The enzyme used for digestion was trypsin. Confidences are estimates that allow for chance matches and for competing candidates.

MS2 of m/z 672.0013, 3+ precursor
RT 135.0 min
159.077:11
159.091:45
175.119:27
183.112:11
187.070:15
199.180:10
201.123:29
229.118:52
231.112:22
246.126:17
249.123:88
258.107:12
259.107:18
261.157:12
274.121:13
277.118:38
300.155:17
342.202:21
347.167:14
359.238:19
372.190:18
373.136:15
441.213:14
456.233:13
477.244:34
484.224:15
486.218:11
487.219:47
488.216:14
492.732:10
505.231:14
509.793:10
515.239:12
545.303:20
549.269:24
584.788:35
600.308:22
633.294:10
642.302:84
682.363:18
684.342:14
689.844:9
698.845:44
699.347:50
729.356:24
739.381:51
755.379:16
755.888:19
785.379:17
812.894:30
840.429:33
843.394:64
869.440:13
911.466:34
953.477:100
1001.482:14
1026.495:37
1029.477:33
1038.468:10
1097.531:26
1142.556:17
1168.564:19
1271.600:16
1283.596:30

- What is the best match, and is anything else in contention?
  1. EFLDLIDAADATGHADIAR (firm)

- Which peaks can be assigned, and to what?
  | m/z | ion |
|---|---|
| 249.123 | a_2 |
| 642.302 | y_13 2+ |
| 229.118 | internal LD |
| 739.381 | y_7 |
| 699.347 | y_14 2+ isotope |
| 487.219 | b_4-H2O |
| 698.845 | y_14 2+ |
| 277.118 | b_2 |
| 1026.495 | y_10 |
| 584.788 | y_12 2+ |
| 911.466 | y_9 |
| 840.429 | y_8 |
| 812.894 | y_16 2+ |
| 1283.596 | y_13 |
| 201.123 | internal LD-CO |
| 175.119 | y_1 |
| 1097.531 | y_11 |
| 549.269 | y_11 2+ |
| 600.308 | b_5-H2O |
| 342.202 | internal LDL |
| 545.303 | y_5 |
| 1168.564 | y_12 |
| 359.238 | y_3 |
| 259.107 | b_2-H2O |
| 372.190 | b_3-H2O |
| 682.363 | y_6 |
| 300.155 | internal IDA |
| 755.379 | y_15 2+ |
| 373.136 | internal DAAD |
| 187.070 | internal DA |
| 505.231 | b_4 |
| 869.440 | y_17 2+ |
| 456.233 | y_9 2+ |
| 261.157 | internal FL |
| 258.107 | internal DAA |
| 159.077 | internal TG |
| 633.294 | y_13-H2O 2+ |
| 689.844 | y_14-H2O 2+ |
Looks chimeric with: RGADSLENWLC(+57.02)INGFPATSIHGDR/4 at m/z 672.33, with y_3 347.167, y_4 484.224, y_6 684.342, b_7 729.356, b_8 843.394, y_9 953.477, b_9 1029.477, b_10 1142.556